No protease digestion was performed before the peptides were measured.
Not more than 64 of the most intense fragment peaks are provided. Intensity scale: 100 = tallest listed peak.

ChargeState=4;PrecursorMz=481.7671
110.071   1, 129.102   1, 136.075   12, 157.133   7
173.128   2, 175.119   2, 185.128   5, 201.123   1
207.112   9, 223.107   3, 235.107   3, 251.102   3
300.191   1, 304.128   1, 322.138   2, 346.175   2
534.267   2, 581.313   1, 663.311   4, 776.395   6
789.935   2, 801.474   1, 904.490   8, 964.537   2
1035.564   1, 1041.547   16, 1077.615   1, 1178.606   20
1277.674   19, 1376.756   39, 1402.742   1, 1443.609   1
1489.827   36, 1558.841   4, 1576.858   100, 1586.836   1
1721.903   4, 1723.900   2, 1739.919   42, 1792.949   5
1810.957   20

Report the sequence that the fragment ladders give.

Precursor record: m/z 481.7671 | charge 4+ | neutral mass 1923.039 Da.

The y-ion series, read from the C-terminus, with a start of 19.018 (water plus a proton):
y1 175.119: +156.101 = R
y? 534.267: +359.148 = an unread stretch
y? 663.311: +129.044 = E
y? 776.395: +113.084 = L/I
y? 904.490: +128.095 = K
y? 1041.547: +137.057 = H
y? 1178.606: +137.059 = H
y? 1277.674: +99.068 = V
y? 1489.827: +212.153 = perhaps L/I + V (order unknown)
y? 1576.858: +87.031 = S
y? 1739.919: +163.061 = Y
y? 1810.957: +71.038 = A
From the last y ion to the whole peptide (MH+): 113.09 = L/I

Putting the steps together: LAYS{212.153}VHHKLE{359.148}R. This is not a full sequence. I and L are not distinguished.

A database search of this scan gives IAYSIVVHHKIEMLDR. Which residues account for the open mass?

212.153 Da is IV, whose residues add up to 212.152.
359.148 Da is MLD, whose residues add up to 359.151.
Total: 1923.040 Da calculated, 1923.039 Da from the precursor.

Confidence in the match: 99%
Annotation: {"110.071": "imm(H)", "136.075": "imm(Y)", "157.133": "a2", "173.128": "SI-CO internal", "175.119": "y1", "185.128": "b2", "201.123": "SI internal", "207.112": "AY-CO internal", "223.107": "YS-CO internal", "235.107": "AY internal", "251.102": "YS internal", "300.191": "SIV internal", "304.128": "AYS-H2O internal", "322.138": "AYS internal", "534.267": "y4", "663.311": "y5", "776.395": "y6", "904.490": "y7", "1041.547": "y8", "1178.606": "y9", "1277.674": "y10", "1489.827": "y12", "1558.841": "y13-H2O", "1576.858": "y13", "1721.903": "y14-H2O", "1739.919": "y14", "1792.949": "y15-H2O", "1810.957": "y15"}